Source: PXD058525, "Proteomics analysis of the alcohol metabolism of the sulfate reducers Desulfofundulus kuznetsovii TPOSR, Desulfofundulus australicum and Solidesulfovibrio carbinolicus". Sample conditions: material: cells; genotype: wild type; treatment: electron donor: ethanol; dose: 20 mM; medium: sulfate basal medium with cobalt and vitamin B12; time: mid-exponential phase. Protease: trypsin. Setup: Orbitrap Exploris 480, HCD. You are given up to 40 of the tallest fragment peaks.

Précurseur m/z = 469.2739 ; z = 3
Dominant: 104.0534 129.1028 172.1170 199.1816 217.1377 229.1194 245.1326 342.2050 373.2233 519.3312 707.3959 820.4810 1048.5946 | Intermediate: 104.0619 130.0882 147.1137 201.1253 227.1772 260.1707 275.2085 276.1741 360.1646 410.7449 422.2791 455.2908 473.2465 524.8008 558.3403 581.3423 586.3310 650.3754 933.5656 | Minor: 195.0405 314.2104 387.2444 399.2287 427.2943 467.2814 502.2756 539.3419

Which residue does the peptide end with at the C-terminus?
Lysine [K].

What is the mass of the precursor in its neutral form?
Subtract 1.00728 from the m/z and multiply the result by 3: 1404.800 Da.

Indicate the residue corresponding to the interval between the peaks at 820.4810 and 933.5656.
A residue mass of 113.0841, that of leucine or isoleucine (L/I), matches the observed gap of 113.0846.

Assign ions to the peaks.
- 147.1137: y1 +K
- 275.2085: y2 +K
- 422.2791: y3 +F
- 519.3312: y4 +P
- 260.1707: y4 2+
- 650.3754: y5 +M
- 707.3959: y6 +G
- 820.4810: y7 +L
- 410.7449: y7 2+
- 933.5656: y8 +L
- 467.2814: y8 2+
- 1048.5946: y9 +D
- 524.8008: y9 2+
- 581.3423: y10 2+ +L
- 245.1326: b2 +ML
- 473.2465: b4 +LD
- 586.3310: b5 +L
- 129.1028: y1-H2O
- 130.0882: y1-NH3
- 217.1377: a2
- 199.1816: internal-LL-CO
- 201.1253: internal-LD-CO
- 227.1772: internal-LL
- 229.1194: internal-LD
- 276.1741: internal-FK
- 342.2050: internal-LLD
- 373.2233: internal-PFK
- 399.2287: internal-DLLG
- 455.2908: internal-LLDL
- 104.0534: immonium M

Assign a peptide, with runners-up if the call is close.
MLLDLLGMPFKK
Probability correct: 99%

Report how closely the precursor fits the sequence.
Using the theoretical m/z of 469.2697, one obtains an error of +8.9 ppm.

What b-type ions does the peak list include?
b2, b4 and b5.

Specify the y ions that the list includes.
y1, y2, y3, y4, y5, y6, y7, y8, y9 and y10.